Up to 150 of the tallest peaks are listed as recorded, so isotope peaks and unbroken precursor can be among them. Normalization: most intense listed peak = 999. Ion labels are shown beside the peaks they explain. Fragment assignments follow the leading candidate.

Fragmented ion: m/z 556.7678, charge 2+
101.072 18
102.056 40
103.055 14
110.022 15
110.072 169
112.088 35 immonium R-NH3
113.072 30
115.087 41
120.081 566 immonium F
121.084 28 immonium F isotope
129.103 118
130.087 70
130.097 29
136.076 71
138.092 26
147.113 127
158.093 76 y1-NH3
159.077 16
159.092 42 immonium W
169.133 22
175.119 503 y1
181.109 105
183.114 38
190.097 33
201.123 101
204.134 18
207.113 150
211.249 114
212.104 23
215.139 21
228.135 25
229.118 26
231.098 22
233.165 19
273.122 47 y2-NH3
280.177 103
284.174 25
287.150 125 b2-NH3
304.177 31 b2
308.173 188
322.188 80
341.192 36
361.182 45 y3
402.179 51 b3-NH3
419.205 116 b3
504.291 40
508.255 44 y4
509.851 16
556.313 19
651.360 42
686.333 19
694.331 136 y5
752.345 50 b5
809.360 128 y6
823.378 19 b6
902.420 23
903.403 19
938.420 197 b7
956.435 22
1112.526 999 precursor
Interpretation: FRDWFADR (confidence 0.99)
Modifications: none | Calculated monoisotopic mass: 1111.5199 Da | Error: +1.0 ppm | Bonds covered: 6 of 7 | Taxon: Bacillus subtilis | Observed mass: 1111.521 Da

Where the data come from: Material from Bacillus subtilis subsp. subtilis str. 168 was analysed. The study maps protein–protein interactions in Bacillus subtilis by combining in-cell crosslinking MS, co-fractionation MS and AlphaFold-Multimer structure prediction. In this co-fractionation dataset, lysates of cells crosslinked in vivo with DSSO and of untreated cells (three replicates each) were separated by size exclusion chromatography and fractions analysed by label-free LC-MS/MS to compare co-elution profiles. Peptides were generated by digestion with trypsin. MS used: Q Exactive.